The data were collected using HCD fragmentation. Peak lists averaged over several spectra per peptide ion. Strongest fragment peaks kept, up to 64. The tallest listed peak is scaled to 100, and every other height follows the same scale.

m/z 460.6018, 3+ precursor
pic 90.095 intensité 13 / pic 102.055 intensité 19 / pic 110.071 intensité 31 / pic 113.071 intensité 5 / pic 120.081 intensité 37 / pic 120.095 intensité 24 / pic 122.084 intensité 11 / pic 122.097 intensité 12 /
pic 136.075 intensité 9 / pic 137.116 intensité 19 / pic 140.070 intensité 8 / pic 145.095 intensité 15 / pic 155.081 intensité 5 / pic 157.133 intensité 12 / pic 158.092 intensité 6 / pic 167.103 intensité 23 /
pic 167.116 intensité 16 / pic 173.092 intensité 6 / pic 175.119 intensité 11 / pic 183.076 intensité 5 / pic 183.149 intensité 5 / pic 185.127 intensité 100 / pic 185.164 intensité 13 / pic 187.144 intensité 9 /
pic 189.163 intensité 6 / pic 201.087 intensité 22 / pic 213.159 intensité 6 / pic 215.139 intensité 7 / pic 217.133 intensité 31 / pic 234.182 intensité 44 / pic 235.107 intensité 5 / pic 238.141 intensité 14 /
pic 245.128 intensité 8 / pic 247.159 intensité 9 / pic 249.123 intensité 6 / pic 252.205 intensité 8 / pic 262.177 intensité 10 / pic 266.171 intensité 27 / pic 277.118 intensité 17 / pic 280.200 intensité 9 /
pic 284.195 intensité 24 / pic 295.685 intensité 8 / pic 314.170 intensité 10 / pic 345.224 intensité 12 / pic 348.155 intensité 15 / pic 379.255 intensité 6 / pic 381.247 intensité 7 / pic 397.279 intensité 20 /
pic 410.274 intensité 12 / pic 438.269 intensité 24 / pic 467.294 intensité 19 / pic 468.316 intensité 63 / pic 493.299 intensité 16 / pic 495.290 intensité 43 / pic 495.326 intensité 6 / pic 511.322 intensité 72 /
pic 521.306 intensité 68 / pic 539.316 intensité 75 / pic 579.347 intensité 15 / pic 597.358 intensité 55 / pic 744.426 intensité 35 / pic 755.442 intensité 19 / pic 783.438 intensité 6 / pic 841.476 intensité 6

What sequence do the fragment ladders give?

The neutral mass is 1378.784 Da for the 3+ precursor at m/z 460.6018.

y ladder, read from the C-terminal end, beginning with water plus a proton (19.018):
y1 185.127: +166.109 = R(+10.01)
y2 284.195: +99.068 = V
y3 397.279: +113.084 = L/I
y4 468.316: +71.037 = A
y5 597.358: +129.042 = E
y6 744.426: +147.068 = F
y7 841.476: +97.050 = P
From the last y ion to the whole peptide (MH+): 538.31 = a stretch of undetermined residues

The b series goes from the N-terminus, and its starting value is a proton (1.007):
b 280.200: +279.193 = a stretch of undetermined residues
b 381.247: +101.047 = T
b 438.269: +57.022 = G
b 539.316: +101.047 = T
b 783.438: +244.122 = tentatively F + P, or L/I + M, order unknown

Result: [gap 279.193]TGTPFEALVR[Label:13C(6)15N(4)], incomplete where a mass is shown. Mass does not tell L from I, so L stands for either.

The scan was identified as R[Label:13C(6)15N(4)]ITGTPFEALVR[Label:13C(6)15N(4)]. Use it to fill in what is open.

R[Label:13C(6)15N(4)]I weighs 279.193, for the gap of 279.193.
Peptide mass: 1378.784 Da (calculated).

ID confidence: 99%
Identified fragments: E immonium = 102.055; F immonium = 120.081; y1-H2O = 167.116; EA-CO internal = 173.092; EA-H2O internal = 183.076; y1 = 185.127; LV-CO internal = 185.164; IT-CO internal = 187.144; EA internal = 201.087; LV internal = 213.159; IT internal = 215.139; PF-CO internal = 217.133; PF internal = 245.128; FE-CO internal = 249.123; a2 = 252.205; FE internal = 277.118; b2 = 280.200; y2 = 284.195; EAL internal = 314.170; FEA internal = 348.155; b3 = 381.247; y3 = 397.279; a4 = 410.274; b4 = 438.269; y4 = 468.316; a5 = 511.322; b5-H2O = 521.306; b5 = 539.316; y5-H2O = 579.347; y5 = 597.358; y6 = 744.426; a7 = 755.442; b7 = 783.438; y7 = 841.476